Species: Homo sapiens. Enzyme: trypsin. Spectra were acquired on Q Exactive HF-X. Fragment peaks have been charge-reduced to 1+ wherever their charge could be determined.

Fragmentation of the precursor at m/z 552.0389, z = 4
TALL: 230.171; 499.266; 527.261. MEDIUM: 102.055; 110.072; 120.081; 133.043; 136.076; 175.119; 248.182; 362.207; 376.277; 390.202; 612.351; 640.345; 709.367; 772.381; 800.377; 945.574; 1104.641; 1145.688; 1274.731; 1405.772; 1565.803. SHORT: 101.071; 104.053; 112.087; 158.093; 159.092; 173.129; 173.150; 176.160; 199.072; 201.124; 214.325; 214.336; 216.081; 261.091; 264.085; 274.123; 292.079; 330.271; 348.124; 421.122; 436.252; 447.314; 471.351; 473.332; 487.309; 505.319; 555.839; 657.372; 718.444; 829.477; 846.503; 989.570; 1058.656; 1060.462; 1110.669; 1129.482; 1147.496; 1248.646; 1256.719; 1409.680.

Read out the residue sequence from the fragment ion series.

Converting the precursor at m/z 552.0389 (4+) to neutral mass gives 2204.126 Da.

From a start of water plus a proton (19.018), the y ions read from the C-terminal end:
y1 175.119: +156.101 = R
y(n) 718.444: +543.325 = a gap, perhaps K(+229.16) + W
y(n) 846.503: +128.059 = Q
y(n) 945.574: +99.071 = V
y(n) 1058.656: +113.082 = L/I
y(n) 1145.688: +87.032 = S
y(n) 1274.731: +129.043 = E
y(n) 1405.772: +131.041 = M
y(n) 1565.803: +160.031 = C(+57.02)
MH+ minus the last y ion: 639.33 = an unassigned stretch

Here is the b series, read from the N-terminus and starting from a proton (1.007):
b1 390.202: +389.195 = C(+57.02) with the terminal +229.16
b2 527.261: +137.059 = H
b3 640.345: +113.084 = L/I
b4 800.377: +160.032 = C(+57.02)
b6 1060.462: +260.085 = a gap, perhaps E + M
b7 1147.496: +87.034 = S

Combined: (+229.16)-C(+57.02)HLC(+57.02)MESLVQ<gap 543.325>R. These steps give only the mass of each gap. Any L could be I.

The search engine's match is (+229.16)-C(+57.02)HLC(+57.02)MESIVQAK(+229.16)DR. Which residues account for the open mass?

543.325: AK(+229.16)D, 543.322 by calculation
The peptide's calculated mass is 2204.127 Da.

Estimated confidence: 0.99
Annotation: y1 at 175.12, y4 at 718.44, y5 at 846.50, y6 at 945.57, y7 at 1058.66, y8 at 1145.69, y9 at 1274.73, y10 at 1405.77, y11 at 1565.80, b1 at 390.20, b2 at 527.26, b3 at 640.35, b4 at 800.38, b6 at 1060.46, b7 at 1147.50, y1-NH3 at 158.09, y5-NH3 at 829.48, y9-H2O at 1256.72, b7-H2O at 1129.48, a1 at 362.21, a2 at 499.27, a3 at 612.35, a4 at 772.38, int(SI-CO) at 173.13, int(SI) at 201.12, int(ME) at 261.09, int(C(+57.02)M-CO) at 264.09, int(LC(+57.02)) at 274.12, int(C(+57.02)M) at 292.08, int(MES) at 348.12, int(C(+57.02)ME) at 421.12, imm(Q) at 101.07, imm(E) at 102.06, imm(M) at 104.05, imm(H) at 110.07, imm(R-NH3) at 112.09, imm(C(cam)) at 133.04, whole tag at 230.17